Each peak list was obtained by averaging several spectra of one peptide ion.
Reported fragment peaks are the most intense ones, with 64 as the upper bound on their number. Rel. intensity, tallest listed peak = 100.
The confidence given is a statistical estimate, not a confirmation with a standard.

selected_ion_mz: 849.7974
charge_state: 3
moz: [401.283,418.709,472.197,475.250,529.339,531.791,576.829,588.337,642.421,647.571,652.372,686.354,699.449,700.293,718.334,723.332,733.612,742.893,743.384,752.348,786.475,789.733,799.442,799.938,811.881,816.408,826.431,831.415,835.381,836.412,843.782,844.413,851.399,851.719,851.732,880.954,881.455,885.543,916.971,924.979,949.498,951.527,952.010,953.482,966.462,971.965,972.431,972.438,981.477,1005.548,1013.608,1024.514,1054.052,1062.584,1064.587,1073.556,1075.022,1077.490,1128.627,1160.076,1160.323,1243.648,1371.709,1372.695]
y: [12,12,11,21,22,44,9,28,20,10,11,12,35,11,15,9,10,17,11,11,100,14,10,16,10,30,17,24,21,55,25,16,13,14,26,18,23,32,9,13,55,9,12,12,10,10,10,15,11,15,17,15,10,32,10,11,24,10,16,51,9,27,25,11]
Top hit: AHTDAGGLILLLQ(+0.98)DDQVSGLQLLR
Confidence: very strong
PTMs: deamidation on Q13
Chemical formula: C111H187N31O37
Stretches of unproven order: A1-L8, L22-R24
Identified fragments: 401.28 is y(3)+, 418.71 is b(9)++, 475.25 is b(10)++, 529.34 is y(4)+, 531.79 is b(11)++, 588.34 is b(12)++, 642.42 is y(5)+, 699.45 is y(6)+, 723.33 is b(8)+, 743.38 is y(13)++, 786.48 is y(7)+, 799.94 is y(14)++, 836.41 is b(9)+, 843.78 is precursor-H2O+++, 881.46 is b(17)++, 885.54 is y(8)+, 924.98 is b(18)++, 949.50 is b(10)+, 953.48 is b(19)++, 1013.61 is y(9)+, 1062.58 is b(11)+, 1128.63 is y(10)+, 1243.65 is y(11)+, 1372.70 is y(12)+

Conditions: The sample analysed here came from Zea mays. Fragmentation method: CID.